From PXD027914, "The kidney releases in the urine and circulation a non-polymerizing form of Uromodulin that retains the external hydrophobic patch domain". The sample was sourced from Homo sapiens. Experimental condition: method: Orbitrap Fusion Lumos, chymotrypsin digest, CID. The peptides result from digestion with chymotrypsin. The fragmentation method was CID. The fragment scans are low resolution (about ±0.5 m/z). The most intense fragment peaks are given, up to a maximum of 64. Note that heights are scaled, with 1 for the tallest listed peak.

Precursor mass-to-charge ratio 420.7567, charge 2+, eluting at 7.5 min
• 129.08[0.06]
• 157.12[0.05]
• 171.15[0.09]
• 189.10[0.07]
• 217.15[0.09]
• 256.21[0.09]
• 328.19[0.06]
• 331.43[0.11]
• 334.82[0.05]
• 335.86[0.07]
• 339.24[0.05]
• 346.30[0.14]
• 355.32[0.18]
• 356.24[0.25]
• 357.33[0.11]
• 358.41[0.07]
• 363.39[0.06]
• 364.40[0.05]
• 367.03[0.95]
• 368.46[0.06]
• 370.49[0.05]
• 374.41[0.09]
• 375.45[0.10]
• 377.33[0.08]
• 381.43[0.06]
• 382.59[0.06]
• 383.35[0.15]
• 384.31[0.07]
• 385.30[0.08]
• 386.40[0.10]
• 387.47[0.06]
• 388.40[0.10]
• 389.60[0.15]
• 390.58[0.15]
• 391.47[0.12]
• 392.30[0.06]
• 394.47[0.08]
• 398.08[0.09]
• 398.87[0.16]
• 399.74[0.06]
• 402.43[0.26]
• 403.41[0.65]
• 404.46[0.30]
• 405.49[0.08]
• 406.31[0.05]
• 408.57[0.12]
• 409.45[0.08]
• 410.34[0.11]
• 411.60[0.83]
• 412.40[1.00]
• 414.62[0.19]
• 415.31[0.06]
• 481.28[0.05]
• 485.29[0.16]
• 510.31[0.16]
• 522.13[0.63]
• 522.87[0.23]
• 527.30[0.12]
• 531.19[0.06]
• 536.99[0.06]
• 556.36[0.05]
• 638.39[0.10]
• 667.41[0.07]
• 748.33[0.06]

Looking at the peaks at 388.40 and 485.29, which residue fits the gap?
The two peaks differ by 96.89; this matches proline (P), residue mass 97.05.

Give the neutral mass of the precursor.
Taking the proton mass 1.00728 off the m/z and then multiplying by 2 gives 839.499 Da.

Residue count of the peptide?
8 amino acid residues.

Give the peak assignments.
331.43  y3 +KAL
388.40  y4 +G
485.29  y5 +P
556.36  y6 +A
356.24  b3 +RQA
510.31  b5 +PG
638.39  b6 +K
667.41  y7-NH3
339.24  b3-NH3
129.08  a1
328.19  a3
411.60  precursor-H2O²⁺

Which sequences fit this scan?
RQAPGKAL 0.99

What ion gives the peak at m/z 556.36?
The ion y6 gives the peak at m/z 556.36; it corresponds to the last 6 residues (APGKAL), charge 1+.

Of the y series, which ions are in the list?
y3, y4, y5 and y6.

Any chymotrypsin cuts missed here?
It has none.

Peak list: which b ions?
b3, b5 and b6.